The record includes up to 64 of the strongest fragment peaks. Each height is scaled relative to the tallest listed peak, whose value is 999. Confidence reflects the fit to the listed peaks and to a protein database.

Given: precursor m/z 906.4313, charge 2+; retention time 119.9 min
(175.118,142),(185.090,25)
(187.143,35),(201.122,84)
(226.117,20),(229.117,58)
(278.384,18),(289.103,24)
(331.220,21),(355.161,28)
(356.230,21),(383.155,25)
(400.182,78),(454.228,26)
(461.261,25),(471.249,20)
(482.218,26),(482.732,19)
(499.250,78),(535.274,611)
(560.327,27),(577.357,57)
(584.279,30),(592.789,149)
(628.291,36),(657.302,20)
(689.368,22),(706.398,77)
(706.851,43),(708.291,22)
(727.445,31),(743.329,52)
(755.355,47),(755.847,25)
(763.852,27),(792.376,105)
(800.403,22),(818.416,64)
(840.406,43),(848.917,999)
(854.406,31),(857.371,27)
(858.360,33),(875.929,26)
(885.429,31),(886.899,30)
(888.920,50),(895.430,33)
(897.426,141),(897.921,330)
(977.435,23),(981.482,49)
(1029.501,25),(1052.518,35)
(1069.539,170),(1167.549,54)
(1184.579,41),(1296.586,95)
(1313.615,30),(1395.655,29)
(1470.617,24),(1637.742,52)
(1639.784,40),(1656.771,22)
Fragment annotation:
- y1, 175.118
- a2, 201.122
- b2, 229.117
- y2, 331.220
- b4-NH3, 383.155
- b4, 400.182
- y3-NH3, 461.261
- b5-NH3, 482.218
- b5, 499.250
- y8^2, 535.274
- y4-NH3, 560.327
- y4, 577.357
- y9-NH3^2, 584.279
- y9^2, 592.789
- b6, 628.291
- y10^2, 657.302
- y5-NH3, 689.368
- y5, 706.398
- y11^2, 706.851
- b7, 743.329
- y12-NH3^2, 755.355
- y12^2, 763.852
- y13^2, 792.376
- y6-NH3, 818.416
- y14-NH3^2, 840.406
- y14^2, 848.917
- prec-H2O^2, 897.426
- prec-NH3^2, 897.921
- b9, 977.435
- y7-NH3, 981.482
- y8-NH3, 1052.518
- y8, 1069.539
- y9-NH3, 1167.549
- y9, 1184.579
- y10-NH3, 1296.586
- y10, 1313.615
- y11-NH3, 1395.655
- b14, 1637.742
Assignment: DLGNVEDAYEEVFRR, very strong, 99%
PTMs: none
Formula: C78H118N22O28
Intensity explained: 85%
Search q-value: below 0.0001
Source protein: Phosphoribosylaminoimidazole-succinocarboxamide synthase (purC, A0ABV1DBD9)
Position in protein: 217-231

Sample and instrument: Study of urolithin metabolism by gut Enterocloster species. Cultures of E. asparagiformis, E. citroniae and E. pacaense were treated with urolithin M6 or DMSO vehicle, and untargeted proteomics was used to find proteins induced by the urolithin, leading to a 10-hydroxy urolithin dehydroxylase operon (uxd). The sample: material: cell lysate; treatment: vehicle (DMSO); time: 4 h. Protein cleavage by trypsin. The peptides were measured on Orbitrap Fusion.